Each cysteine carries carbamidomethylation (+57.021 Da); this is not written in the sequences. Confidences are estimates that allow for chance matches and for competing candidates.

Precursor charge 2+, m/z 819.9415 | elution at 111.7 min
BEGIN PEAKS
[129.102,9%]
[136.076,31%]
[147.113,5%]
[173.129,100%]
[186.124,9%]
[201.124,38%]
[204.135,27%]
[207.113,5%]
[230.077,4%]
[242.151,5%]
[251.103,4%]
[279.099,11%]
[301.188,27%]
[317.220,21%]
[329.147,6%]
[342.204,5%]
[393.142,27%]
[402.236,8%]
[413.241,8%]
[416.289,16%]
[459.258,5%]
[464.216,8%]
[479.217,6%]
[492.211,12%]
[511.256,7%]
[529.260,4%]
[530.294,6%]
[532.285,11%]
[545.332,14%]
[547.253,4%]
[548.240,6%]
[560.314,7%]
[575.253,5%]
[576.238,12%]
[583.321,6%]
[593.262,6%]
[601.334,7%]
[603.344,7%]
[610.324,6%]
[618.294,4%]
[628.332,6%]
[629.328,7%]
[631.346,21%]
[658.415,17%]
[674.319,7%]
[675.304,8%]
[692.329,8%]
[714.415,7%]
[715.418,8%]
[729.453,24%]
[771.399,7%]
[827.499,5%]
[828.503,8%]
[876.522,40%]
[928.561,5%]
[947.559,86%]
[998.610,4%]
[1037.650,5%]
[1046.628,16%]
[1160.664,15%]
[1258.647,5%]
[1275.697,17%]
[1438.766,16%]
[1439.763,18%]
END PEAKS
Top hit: TVYDNVAFALEVIGK
ID confidence: firm, 99%
Other possibilities: none found
PTMs: none
Precursor mass error: +1.2 ppm
Matched intensity: 75%
Cleavages seen: 13 of 14
Stretches of unproven order: T1-V2
Peaks accounted for:
173.129 a2
947.559 y9
876.522 y8
201.124 b2
136.076 imm Y
204.135 y2
393.142 int YDN
729.453 y7
317.220 y3
1439.763 y13 isotope
1275.697 y12
658.415 y6
416.289 y4
1438.766 y13
1046.628 y10
1160.664 y11
545.332 y5
576.238 b5-NH3
492.211 int VYDN
279.099 int YD
186.124 y2-H2O
129.102 y1-H2O
692.329 b6
675.304 b6-NH3
413.241 int ALEV
674.319 b6-H2O
329.147 int DNV
593.262 b5
479.217 b4
575.253 b5-H2O
342.204 int LEV
147.113 y1
251.103 int YD-CO
230.077 int DN
Likely interfering peptide: ADIQTVCLGQAASAAAVLLAAGTPGK, 3+, precursor 818.77. Ions: y3 301.188, y4 402.236, y5 459.258, b5 529.260, y6 530.294, y7 601.334, b6 628.332, y8 714.415, y9 827.499

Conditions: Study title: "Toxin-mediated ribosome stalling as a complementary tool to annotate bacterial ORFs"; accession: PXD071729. Sampled organism(s): Mycobacterium tuberculosis H37Rv. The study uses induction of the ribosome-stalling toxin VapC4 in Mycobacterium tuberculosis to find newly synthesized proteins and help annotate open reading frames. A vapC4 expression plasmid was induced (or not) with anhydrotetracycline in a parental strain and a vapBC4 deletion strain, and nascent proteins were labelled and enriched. For digestion, trypsin was used. MS instrument: Orbitrap Eclipse.